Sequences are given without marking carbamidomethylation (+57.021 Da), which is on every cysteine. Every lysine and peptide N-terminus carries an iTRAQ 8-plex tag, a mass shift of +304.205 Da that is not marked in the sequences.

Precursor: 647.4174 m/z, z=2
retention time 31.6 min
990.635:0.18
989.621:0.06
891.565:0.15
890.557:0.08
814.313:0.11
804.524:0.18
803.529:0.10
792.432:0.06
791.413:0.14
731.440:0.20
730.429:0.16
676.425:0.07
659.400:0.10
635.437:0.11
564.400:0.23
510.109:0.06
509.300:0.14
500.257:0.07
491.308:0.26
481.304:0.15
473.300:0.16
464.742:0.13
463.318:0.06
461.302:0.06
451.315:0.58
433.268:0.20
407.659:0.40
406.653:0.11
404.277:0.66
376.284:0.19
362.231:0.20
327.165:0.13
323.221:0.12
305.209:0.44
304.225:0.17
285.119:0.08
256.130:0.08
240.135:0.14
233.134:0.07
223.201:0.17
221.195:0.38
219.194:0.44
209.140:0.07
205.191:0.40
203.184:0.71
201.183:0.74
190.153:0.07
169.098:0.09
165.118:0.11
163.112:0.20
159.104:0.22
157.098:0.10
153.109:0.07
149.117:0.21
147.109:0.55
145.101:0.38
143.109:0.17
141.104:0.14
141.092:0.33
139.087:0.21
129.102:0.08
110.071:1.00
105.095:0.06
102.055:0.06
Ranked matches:
1. VSPAAIK | 0.60
2. VSPAALK | 0.30
Leucine and isoleucine cannot be told apart here.
Observed mass: 1292.820 Da
Matched peaks, assuming the first: 404.277: b1, 451.315: y1, 305.209: cleaved tag, 491.308: b2, 564.400: y2, 376.284: a1, 473.300: b2-H2O, 635.437: y3, 803.529: y5, 659.400: b4, 890.557: y6, 463.318: a2

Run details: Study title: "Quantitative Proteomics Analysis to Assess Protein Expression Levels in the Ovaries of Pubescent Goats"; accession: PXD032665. The sample is from Capra hircus. Experimental condition: strain: Anhui white goat; material: ovary; itraq mix: prepubertal and pubertal ovaries. The protease used was trypsin. The mass spectrometer used for acquisition was Q Exactive HF.